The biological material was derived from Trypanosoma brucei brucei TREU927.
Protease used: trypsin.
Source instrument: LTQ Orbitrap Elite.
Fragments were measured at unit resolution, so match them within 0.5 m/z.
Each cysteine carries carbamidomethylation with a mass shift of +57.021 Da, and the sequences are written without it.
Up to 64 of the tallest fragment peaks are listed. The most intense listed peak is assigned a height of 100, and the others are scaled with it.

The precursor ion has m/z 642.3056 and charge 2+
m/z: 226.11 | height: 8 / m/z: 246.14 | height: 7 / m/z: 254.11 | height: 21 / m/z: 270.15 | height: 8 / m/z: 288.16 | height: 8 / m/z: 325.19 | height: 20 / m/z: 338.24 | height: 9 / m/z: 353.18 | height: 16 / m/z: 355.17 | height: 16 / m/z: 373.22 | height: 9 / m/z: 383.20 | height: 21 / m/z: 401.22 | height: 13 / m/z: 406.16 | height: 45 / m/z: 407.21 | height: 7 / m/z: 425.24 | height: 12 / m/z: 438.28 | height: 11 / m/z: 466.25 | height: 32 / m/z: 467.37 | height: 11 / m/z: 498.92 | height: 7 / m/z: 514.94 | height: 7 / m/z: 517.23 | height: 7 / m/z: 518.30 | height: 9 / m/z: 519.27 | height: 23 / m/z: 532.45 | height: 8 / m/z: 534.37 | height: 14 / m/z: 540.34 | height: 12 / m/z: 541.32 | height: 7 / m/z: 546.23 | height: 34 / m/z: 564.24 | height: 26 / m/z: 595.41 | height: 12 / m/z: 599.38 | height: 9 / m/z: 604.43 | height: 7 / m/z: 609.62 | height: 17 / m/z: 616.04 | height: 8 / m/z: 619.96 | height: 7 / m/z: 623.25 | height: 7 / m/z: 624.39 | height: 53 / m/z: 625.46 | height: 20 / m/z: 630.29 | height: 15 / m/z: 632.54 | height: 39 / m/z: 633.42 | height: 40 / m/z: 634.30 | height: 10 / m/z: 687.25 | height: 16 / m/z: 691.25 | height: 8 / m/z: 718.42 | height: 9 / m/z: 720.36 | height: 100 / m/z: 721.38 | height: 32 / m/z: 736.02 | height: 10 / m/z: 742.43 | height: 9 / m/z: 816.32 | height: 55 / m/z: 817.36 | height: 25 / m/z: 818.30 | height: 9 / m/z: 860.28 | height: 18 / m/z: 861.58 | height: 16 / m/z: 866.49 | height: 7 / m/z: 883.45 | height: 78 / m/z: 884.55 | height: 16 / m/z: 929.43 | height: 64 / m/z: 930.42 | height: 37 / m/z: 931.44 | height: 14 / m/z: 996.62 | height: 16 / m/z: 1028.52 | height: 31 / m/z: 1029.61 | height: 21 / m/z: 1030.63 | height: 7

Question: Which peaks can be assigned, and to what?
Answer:
* 246.14 = y2+ +AR
* 406.16 = y3+ +C
* 519.27 = y4+ +I
* 720.36 = y6+ +SN
* 883.45 = y7+ +Y
* 996.62 = y8+ +L
* 498.92 = y8++
* 534.37 = y9++ +A
* 288.16 = b3+ +ESA
* 401.22 = b4+ +L
* 564.24 = b5+ +Y
* 866.49 = y7-NH3+
* 270.15 = b3-H2O+
* 383.20 = b4-H2O+
* 546.23 = b5-H2O+
* 373.22 = a4+
* 623.25 = a6+
* 407.21 = y3+ 13C
* 721.38 = y6+ 13C
* 884.55 = y7+ 13C

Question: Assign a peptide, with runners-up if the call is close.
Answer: {"ESALYSNICAR": "99%"}

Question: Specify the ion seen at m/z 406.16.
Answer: Peak m/z 406.16 -> y3+: the last 3 residues (CAR), charge 1+.

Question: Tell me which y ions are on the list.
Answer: y2, y3, y4, y6, y7, y8 and y9.